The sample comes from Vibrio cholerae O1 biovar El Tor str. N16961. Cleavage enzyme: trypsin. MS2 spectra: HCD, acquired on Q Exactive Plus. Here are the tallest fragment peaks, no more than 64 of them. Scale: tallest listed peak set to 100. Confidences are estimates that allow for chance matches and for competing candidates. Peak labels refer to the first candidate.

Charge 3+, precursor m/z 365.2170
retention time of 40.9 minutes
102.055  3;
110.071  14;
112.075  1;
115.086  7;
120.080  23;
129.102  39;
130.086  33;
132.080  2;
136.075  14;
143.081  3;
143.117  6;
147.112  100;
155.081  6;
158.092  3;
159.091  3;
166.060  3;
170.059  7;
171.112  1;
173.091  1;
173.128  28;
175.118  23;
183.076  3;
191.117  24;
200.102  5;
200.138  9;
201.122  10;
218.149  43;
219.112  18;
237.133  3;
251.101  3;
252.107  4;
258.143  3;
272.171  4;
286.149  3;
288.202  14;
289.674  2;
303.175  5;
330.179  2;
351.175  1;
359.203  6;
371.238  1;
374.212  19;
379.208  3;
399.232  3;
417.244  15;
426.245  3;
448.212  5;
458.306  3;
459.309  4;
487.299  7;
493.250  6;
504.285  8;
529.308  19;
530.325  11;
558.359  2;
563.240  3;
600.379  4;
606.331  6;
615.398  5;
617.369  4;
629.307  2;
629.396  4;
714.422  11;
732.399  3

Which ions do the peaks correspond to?
y1 +K at 147.11, b2++ +KK at 129.10, b3 +N at 371.24, b5++ +AY at 303.18, b7++ +AA at 374.21, y1-NH3 at 130.09, y4-NH3++ at 201.12, b6-NH3++ at 330.18, Y immonium at 136.08

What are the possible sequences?
KKNAYAALSK, probable, 90%

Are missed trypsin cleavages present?
2: after K1 and K2.